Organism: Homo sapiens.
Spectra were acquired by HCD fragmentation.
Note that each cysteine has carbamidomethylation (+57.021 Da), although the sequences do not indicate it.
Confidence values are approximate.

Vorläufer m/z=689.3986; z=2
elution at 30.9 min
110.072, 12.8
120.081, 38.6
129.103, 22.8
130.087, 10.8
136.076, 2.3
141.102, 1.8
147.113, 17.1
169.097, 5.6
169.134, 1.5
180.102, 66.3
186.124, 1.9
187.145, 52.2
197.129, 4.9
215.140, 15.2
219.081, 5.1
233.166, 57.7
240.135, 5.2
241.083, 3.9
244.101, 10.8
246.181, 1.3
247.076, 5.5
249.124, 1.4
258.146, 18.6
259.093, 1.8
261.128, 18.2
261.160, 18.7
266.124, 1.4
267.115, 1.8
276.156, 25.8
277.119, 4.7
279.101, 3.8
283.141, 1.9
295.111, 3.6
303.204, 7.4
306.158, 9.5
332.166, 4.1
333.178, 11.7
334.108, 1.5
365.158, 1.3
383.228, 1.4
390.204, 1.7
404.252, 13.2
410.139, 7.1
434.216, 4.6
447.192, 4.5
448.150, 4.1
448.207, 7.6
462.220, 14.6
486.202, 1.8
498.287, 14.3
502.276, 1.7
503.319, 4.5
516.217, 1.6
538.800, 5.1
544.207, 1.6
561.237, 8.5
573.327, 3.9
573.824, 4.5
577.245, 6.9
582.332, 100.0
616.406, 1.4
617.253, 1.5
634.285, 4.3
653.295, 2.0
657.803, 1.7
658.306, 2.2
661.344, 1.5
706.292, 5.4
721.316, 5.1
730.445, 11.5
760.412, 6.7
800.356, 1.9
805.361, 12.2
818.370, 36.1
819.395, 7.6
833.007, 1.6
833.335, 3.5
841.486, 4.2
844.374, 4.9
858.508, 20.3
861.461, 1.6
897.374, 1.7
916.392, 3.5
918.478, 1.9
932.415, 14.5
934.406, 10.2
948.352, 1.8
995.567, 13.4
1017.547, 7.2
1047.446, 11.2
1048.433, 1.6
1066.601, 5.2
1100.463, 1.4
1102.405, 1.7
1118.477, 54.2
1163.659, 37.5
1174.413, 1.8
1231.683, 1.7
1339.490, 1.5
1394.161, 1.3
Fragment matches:
y1 147.113
y2 246.181
y3 303.204
y4 404.252
y5 503.319
y6 616.406
y7 730.445
y8 858.508
y9 995.567
y9++ 498.287
y10 1066.601
y11 1163.659
y11++ 582.332
b2 215.140
b4 383.228
b12 1231.683
y1-H2O 129.103
y1-NH3 130.087
y8-NH3 841.486
y11-H2O++ 573.327
y11-NH3++ 573.824
b2-H2O 197.129
b5-H2O 502.276
a2 187.145
VTG-H2O internal 240.135
VTG internal 258.146
PAH internal 306.158
PAHQ internal 434.216
PAHQNL internal 661.344
Imm-H 110.072
Peptide: TIPAHQNLVTGVK
Reliability: 99%
Mods: none | Molecular formula: C61H104N18O18 | Calculated mass: 1376.7776 Da | Precursor mass error: +3.7 ppm | Bond coverage: 11 of 12 | From protein: U4/U6 small nuclear ribonucleoprotein Prp4 (PRPF4, O43172) | Protein positions: 444-456 | Neutral mass: 1376.783 Da
Looks chimeric with: IM(+15.99)ADNPSWDGEK/2 at m/z 689.80, with b2 261.128, y2 276.156, b3 332.166, y3 333.178, b4 447.192, y4 448.207, b5 561.237, y5 634.285, y6 721.316, y7 818.370, y8 932.415, y9 1047.446, y10 1118.477